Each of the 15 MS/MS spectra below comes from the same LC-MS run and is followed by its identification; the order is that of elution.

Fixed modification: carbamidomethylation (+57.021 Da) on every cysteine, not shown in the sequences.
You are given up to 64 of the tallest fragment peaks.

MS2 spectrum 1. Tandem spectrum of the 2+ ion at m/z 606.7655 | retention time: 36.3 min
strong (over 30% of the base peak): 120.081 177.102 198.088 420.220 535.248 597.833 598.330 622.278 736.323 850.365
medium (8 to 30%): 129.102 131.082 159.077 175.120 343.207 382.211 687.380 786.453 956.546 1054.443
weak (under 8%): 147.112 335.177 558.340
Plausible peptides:
  GTGFNNSDGTSR: 0.99
Chemical formula: C47H73N17O21
Intensity explained: 57%
Organism: Pseudomonas putida
Order taken from the database: G1-T2, G3-F4, G9-S11
Fragment matches: 175.120 = y1, 420.220 = y4, 535.248 = y5, 622.278 = y6, 736.323 = y7, 850.365 = y8, 159.077 = b2, 198.088 = b3-H2O, 131.082 = a2, 120.081 = imm(F)

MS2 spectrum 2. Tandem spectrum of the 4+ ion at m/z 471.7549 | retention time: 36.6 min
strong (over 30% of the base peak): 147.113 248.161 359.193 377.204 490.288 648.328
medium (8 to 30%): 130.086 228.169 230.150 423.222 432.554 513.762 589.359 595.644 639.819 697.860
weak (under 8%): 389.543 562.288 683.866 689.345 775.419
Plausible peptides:
  VKQYKNPHNGEVIETK: 0.99
Chemical formula: C83H134N24O26
Intensity explained: 97%
Order taken from the database: Q3-N6, H8-N9
Fragment matches: 147.113 = y1, 248.161 = y2, 377.204 = y3, 490.288 = y4, 589.359 = y5, 775.419 = y7, 513.762 = y9²⁺, 562.288 = y10²⁺, 595.644 = y15³⁺, 228.169 = b2, 389.543 = b10³⁺, 648.328 = b11²⁺, 432.554 = b11³⁺, 697.860 = b12²⁺, 130.086 = y1-NH3, 230.150 = y2-H2O, 359.193 = y3-H2O, 639.819 = b11-NH3²⁺, 689.345 = b12-NH3²⁺

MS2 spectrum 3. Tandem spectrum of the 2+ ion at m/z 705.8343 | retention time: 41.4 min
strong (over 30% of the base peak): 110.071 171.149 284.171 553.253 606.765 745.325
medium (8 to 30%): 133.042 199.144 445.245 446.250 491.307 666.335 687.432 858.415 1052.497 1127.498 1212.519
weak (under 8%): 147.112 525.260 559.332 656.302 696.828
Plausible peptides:
  VVCGHIGGMSEHK: 0.99
Chemical formula: C58H95N19O18S2
Intensity explained: 86%
Organism: Pseudomonas putida
Order taken from the database: G4-H5, G7-E11
Fragment matches: 147.112 = y1, 284.171 = y2, 745.325 = y7, 858.415 = y8, 1052.497 = y10, 1212.519 = y11, 606.765 = y11²⁺, 656.302 = y12²⁺, 199.144 = b2, 553.253 = b5, 666.335 = b6, 1127.498 = b11, 171.149 = a2, 525.260 = a5, 696.828 = prec-H2O²⁺, 110.071 = imm(H), 133.042 = imm(C(cam))

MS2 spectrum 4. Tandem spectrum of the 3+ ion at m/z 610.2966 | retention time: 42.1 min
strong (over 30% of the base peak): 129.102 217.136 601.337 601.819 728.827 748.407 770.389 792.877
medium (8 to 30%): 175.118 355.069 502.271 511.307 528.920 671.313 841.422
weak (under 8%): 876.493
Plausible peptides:
  MLKDSFEHAGSDKHAR: 0.90
Chemical formula: C77H121N25O25S
Intensity explained: 52%
Organism: Pseudomonas putida
Order taken from the database: M1-L2, S5-H8, G10-D12, K13-A15
Fragment matches: 175.118 = y1, 511.307 = y4, 770.389 = y7, 841.422 = y8, 671.313 = y12²⁺, 728.827 = y13²⁺, 792.877 = y14²⁺, 528.920 = y14³⁺, 217.136 = a2

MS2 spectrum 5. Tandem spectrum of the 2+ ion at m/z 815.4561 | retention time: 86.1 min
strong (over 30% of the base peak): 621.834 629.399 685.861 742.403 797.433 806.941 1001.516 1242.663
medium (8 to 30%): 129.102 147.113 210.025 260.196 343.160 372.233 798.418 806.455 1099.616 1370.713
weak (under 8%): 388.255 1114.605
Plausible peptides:
  RSKPFAAQDLQQLK: 0.90
Chemical formula: C72H120N22O21
Intensity explained: 83%
Organism: Pseudomonas putida
Order taken from the database: R1-K3, P4-D9
Fragment matches: 147.113 = y1, 260.196 = y2, 388.255 = y3, 629.399 = y5, 372.233 = b3, 1001.516 = b9, 1114.605 = b10, 1242.663 = b11, 621.834 = b11²⁺, 1370.713 = b12, 685.861 = b12²⁺, 742.403 = b13²⁺, 129.102 = y1-H2O, 806.455 = prec-H2O²⁺, 806.941 = prec-NH3²⁺

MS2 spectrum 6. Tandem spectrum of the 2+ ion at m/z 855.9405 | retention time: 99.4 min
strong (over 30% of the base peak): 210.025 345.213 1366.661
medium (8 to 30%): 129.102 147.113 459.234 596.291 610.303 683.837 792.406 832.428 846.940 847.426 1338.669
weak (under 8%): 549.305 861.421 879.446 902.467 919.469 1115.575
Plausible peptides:
  TSGGRHPVSPWGFPTK: 0.99
Chemical formula: C78H115N23O21
Intensity explained: 75%
Organism: Pseudomonas putida
Order taken from the database: T1-R5, P7-V8, P10-W11, P14-T15
Fragment matches: 147.113 = y1, 345.213 = y3, 549.305 = y5, 832.428 = y7, 919.469 = y8, 1115.575 = y10, 459.234 = b5, 596.291 = b6, 792.406 = b8, 879.446 = b9, 610.303 = b12²⁺, 1366.661 = b13, 683.837 = b13²⁺, 129.102 = y1-H2O, 861.421 = b9-H2O, 1338.669 = a13, 846.940 = prec-H2O²⁺, 847.426 = prec-NH3²⁺

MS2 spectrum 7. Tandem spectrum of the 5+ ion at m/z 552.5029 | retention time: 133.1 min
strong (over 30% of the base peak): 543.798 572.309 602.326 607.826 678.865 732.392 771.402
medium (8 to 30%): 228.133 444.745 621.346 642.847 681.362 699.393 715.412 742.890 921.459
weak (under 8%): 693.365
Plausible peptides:
  AGLKSPDKPVGSFLFAGPTGVGKTEAAR: 0.90
Chemical formula: C124H200N34O37
Intensity explained: 50%
Organism: Pseudomonas putida
Order taken from the database: A1-F13, P18-T19, G20-V21, G22-R28
Fragment matches: 732.392 = y7, 444.745 = y9²⁺, 543.798 = y11²⁺, 572.309 = y12²⁺, 607.826 = y13²⁺, 681.362 = y14²⁺, 642.847 = b13²⁺, 699.393 = b14²⁺

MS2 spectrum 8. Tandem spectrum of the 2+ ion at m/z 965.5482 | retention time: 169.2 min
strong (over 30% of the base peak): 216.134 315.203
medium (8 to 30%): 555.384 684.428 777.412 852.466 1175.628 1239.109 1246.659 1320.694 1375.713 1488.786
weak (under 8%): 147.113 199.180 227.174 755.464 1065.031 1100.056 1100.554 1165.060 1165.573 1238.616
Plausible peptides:
  ILSKLEAGELVFESVPAK: 0.90
Chemical formula: C89H148N20O27
Intensity explained: 83%
Organism: Pseudomonas putida
Order taken from the database: S3-K4, G8-V11, F12-V15, P16-A17
Fragment matches: 147.113 = y1, 315.203 = y3, 777.412 = y7, 1175.628 = y11, 1246.659 = y12, 1375.713 = y13, 1488.786 = y14, 852.466 = y16²⁺, 227.174 = b2, 555.384 = b5, 684.428 = b6, 755.464 = b7, 199.180 = a2, 216.134 = int. SK

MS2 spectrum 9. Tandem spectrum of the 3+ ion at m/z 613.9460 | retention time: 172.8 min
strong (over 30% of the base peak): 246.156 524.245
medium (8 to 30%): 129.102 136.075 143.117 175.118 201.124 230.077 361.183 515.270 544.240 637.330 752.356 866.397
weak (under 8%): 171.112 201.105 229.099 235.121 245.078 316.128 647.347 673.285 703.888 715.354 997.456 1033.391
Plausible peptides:
  VAPMSLDEMNDIYDAR: 0.99
Chemical formula: C77H122N20O28S2
Intensity explained: 84%
Organism: Pseudomonas putida
Order taken from the database: V1-A2, P3-M9
Fragment matches: 175.118 = y1, 246.156 = y2, 361.183 = y3, 524.245 = y4, 637.330 = y5, 752.356 = y6, 866.397 = y7, 171.112 = b2, 143.117 = a2, 201.105 = int. PM-CO, 201.124 = int. SL, 229.099 = int. PM, 230.077 = int. ND, 245.078 = int. DE, 544.240 = int. PMSLD, 673.285 = int. PMSLDE, 136.075 = imm(Y)

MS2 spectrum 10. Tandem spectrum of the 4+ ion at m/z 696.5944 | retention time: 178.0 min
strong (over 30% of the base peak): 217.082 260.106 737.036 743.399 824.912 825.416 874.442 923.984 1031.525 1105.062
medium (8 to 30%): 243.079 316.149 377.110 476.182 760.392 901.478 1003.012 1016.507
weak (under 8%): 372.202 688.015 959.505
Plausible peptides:
  VCSEVFGSAIVEFDKIDSAPEEKAR: 0.90
Chemical formula: C121H191N31O42S
Intensity explained: 65%
Organism: Pseudomonas putida
Order taken from the database: V1-C2, S3-E4, I10-R25
Fragment matches: 923.984 = y16²⁺, 959.505 = y17²⁺, 1003.012 = y18²⁺, 1031.525 = y19²⁺, 688.015 = y19³⁺, 1105.062 = y20²⁺, 737.036 = y20³⁺, 260.106 = b2, 476.182 = b4, 217.082 = int. SE, 316.149 = int. SEV, 377.110 = int. CSE

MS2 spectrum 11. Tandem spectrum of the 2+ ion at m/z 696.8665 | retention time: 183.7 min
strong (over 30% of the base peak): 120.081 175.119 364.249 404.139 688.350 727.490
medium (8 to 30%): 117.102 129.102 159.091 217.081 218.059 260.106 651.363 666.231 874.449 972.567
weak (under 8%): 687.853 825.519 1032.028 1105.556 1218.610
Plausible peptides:
  CGWFDAVILRR: 0.90
Chemical formula: C63H97N19O15S
Intensity explained: 83%
Organism: Pseudomonas putida
Order taken from the database: C1-G2, F4-D5, A6-R10
Fragment matches: 175.119 = y1, 727.490 = y6, 364.249 = y6²⁺, 218.059 = b2, 404.139 = b3, 666.231 = b5, 1218.610 = b10, 972.567 = y8-NH3, 687.853 = prec-H2O²⁺, 688.350 = prec-NH3²⁺, 120.081 = imm(F), 159.091 = imm(W)

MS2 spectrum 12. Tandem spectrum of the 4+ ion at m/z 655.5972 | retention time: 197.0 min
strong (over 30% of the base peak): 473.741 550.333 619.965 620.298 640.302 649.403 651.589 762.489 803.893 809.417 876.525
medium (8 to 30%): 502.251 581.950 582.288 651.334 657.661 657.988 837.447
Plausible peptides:
  [Gln->pyro-Glu]-QREIVAEHGFELVDHNLVLYVR: 0.90
Chemical formula: C119H183N33O34
Intensity explained: 98%
Organism: Pseudomonas putida
Order taken from the database: Q1-E7, F10-E11, L12-D14, L19-R22
Fragment matches: 550.333 = y4, 649.403 = y5, 762.489 = y6, 876.525 = y7, 837.447 = y14²⁺, 809.417 = b7, 473.741 = b8²⁺, 502.251 = b9²⁺, 640.302 = b11²⁺, 803.893 = b14²⁺, 581.950 = b15³⁺, 619.965 = b16³⁺, 657.661 = b17³⁺, 651.334 = prec-NH3⁴⁺, 582.288 = b15³⁺ 13C, 620.298 = b16³⁺ 13C, 651.589 = prec-NH3⁴⁺ 13C

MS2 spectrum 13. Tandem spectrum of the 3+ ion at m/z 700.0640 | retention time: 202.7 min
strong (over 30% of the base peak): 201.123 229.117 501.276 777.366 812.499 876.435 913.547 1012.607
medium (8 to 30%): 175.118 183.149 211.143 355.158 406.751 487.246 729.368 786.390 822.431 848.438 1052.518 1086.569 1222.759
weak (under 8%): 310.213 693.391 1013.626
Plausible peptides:
  WRESAFVPIVTPSLVQLR: 0.90
Chemical formula: C98H156N26O25
Intensity explained: 72%
Organism: Pseudomonas putida
Order taken from the database: W1-F6, P12-L17
Fragment matches: 175.118 = y1, 812.499 = y7, 406.751 = y7²⁺, 913.547 = y8, 1012.607 = y9, 1222.759 = y11, 777.366 = b6, 876.435 = b7, 487.246 = b8²⁺, 1086.569 = b9, 848.438 = a7, 183.149 = int. PI-CO, 201.123 = int. VT, 211.143 = int. PI, 310.213 = int. VPI

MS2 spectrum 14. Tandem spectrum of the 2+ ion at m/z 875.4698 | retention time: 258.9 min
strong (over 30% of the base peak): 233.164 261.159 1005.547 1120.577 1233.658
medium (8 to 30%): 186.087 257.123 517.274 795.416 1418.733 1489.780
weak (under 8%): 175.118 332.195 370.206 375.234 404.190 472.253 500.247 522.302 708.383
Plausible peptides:
  LFAGQIDPLSWFSLR: 0.99
Chemical formula: C84H124N20O21
Intensity explained: 99%
Organism: Pseudomonas putida
Order taken from the database: L1-F2, G4-Q5, P8-L9, S13-L14
Fragment matches: 175.118 = y1, 375.234 = y3, 522.302 = y4, 708.383 = y5, 795.416 = y6, 1005.547 = y8, 1120.577 = y9, 1233.658 = y10, 1418.733 = y12, 1489.780 = y13, 261.159 = b2, 332.195 = b3, 517.274 = b5, 500.247 = b5-NH3, 233.164 = a2, 186.087 = int. GQ, 257.123 = int. AGQ, 370.206 = int. AGQI, 404.190 = int. FAGQ

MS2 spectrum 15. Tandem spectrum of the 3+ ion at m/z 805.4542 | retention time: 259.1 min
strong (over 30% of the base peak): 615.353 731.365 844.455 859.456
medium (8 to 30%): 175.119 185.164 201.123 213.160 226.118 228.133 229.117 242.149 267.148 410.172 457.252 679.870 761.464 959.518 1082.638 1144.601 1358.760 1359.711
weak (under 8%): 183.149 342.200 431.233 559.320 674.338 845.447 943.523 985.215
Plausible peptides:
  ALGLDRPVFLFELVLGDVVEGR: 0.90
Chemical formula: C112H180N28O31
Intensity explained: 63%
Organism: Pseudomonas putida
Order taken from the database: A1-G3, L4-L10, V18-G21
Fragment matches: 175.119 = y1, 559.320 = y5, 674.338 = y6, 731.365 = y7, 844.455 = y8, 943.523 = y9, 242.149 = b3, 1082.638 = b10, 615.353 = b11²⁺, 1358.760 = b12, 679.870 = b12²⁺, 185.164 = int. LV-CO, 201.123 = int. LD-CO, 213.160 = int. LV, 229.117 = int. LD, 342.200 = int. ELV

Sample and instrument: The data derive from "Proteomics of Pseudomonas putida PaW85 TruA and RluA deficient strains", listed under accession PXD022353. Sample from Pseudomonas putida KT2440. Conditions of this sample: strain: PaW85 (KT2440 isogenic); material: whole cells; genotype: wild type; medium: M9 glucose + casamino acids; time: mid-log phase. The protease used was trypsin. Acquired on LTQ Orbitrap XL.